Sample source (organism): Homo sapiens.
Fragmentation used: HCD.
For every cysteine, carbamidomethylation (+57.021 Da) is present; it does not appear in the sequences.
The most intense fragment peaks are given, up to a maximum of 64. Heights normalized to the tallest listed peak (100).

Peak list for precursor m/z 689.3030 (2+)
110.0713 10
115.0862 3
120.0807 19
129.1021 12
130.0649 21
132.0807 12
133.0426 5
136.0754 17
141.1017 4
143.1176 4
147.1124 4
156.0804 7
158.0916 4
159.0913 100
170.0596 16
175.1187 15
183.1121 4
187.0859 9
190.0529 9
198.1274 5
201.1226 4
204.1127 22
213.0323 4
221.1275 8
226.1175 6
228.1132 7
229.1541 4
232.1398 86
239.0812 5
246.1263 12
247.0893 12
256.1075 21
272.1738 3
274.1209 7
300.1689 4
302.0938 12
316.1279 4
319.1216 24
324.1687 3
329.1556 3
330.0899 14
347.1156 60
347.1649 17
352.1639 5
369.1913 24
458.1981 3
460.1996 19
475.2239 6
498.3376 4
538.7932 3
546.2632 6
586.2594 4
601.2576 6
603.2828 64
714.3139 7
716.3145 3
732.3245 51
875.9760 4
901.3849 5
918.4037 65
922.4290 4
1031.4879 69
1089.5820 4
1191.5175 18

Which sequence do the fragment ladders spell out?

The precursor's neutral mass is 1376.591 Da, given m/z 689.3030 and charge 2+.

y series, C-terminal end first, starting from the mass of water plus a proton (19.018):
y1 175.1187: +156.1009 = R
y2 232.1398: +57.0211 = G
y3 347.1649: +115.0251 = tentatively D
y4 475.2239: +128.0590 = Q
y5 546.2632: +71.0393 = A
y6 603.2828: +57.0196 = G
y7 732.3245: +129.0417 = E
y8 918.4037: +186.0792 = W
y9 1031.4879: +113.0842 = L/I
y10 1191.5175: +160.0296 = C(+57.02)
Final y -> MH+: 186.08 = W

Start at 1.007 (a proton) and follow the b series from the N-terminus:
b2 347.1156: +346.1083 = tentatively C(+57.02) + W, order unknown
b3 460.1996: +113.0840 = L/I

These steps get as far as WCLWEGAQ<gap 115.0251>GR, leaving the gaps open. Mass does not tell L from I, so L stands for either.

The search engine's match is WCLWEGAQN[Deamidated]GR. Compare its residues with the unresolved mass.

115.0251: N[Deamidated], 115.027 by calculation
Its calculated mass is 1376.593 Da, and the precursor gives 1376.591.

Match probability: 99%
Labelled peaks: 175.1187 = y1 | 232.1398 = y2 | 347.1649 = y3 | 475.2239 = y4 | 546.2632 = y5 | 603.2828 = y6 | 732.3245 = y7 | 918.4037 = y8 | 1031.4879 = y9 | 1191.5175 = y10 | 347.1156 = b2 | 460.1996 = b3 | 158.0916 = y1-NH3 | 329.1556 = y3-H2O | 458.1981 = y4-NH3 | 586.2594 = y6-NH3 | 714.3139 = y7-H2O | 901.3849 = y8-NH3 | 319.1216 = a2 | 246.1263 = int(CL-CO) | 272.1738 = int(LW-CO) | 274.1209 = int(CL) | 300.1689 = int(LW) | 316.1279 = int(WE) | 133.0426 = imm. C(cam) | 159.0913 = imm. W